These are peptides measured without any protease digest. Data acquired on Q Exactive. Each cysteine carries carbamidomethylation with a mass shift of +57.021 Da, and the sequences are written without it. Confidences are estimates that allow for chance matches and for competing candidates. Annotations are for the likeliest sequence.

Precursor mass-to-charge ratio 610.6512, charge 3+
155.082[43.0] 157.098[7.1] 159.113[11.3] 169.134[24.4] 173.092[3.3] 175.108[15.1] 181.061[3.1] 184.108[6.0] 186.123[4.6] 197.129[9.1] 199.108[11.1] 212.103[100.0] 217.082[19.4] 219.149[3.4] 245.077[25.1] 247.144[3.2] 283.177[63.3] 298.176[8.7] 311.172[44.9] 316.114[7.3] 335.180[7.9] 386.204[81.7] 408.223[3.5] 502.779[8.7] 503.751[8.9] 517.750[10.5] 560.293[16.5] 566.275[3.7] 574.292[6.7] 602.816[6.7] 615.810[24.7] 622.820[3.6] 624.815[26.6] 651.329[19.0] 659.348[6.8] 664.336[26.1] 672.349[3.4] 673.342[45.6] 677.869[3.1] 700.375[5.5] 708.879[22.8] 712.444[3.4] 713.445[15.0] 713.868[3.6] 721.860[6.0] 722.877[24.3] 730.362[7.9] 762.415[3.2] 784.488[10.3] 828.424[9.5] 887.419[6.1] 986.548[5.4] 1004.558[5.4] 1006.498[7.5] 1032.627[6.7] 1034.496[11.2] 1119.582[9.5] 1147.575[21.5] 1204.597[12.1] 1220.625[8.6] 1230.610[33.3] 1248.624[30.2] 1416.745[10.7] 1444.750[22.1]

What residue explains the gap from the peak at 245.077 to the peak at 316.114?
Gap 71.037: alanine (A), residue mass 71.037.

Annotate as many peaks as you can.
155.08: PG internal
157.10: y2-H2O
169.13: PV-CO internal
175.11: y2
197.13: PV internal
199.11: TP internal
212.10: PGG internal
217.08: a2
245.08: b2
298.18: TPV internal
311.17: VPGG internal
316.11: b3
386.20: y5
408.22: PVPGG internal
517.75: b9(2+)
574.29: b10(2+)
615.81: b11-H2O(2+)
624.82: b11(2+)
664.34: b12-H2O(2+)
673.34: b12(2+)
713.87: b13-H2O(2+)
722.88: b13(2+)
828.42: b16(2+)
887.42: b8
1006.50: a9
1034.50: b9
1119.58: a10
1147.58: b10
1220.63: a11
1230.61: b11-H2O
1248.62: b11
1416.75: a13
1444.75: b13

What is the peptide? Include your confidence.
  DEAKERASFITPVPGGVG, very high, 99%

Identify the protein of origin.
C-1-tetrahydrofolate synthase, cytoplasmic (Mthfd1, Q922D8, Mus musculus), residues 259 to 276.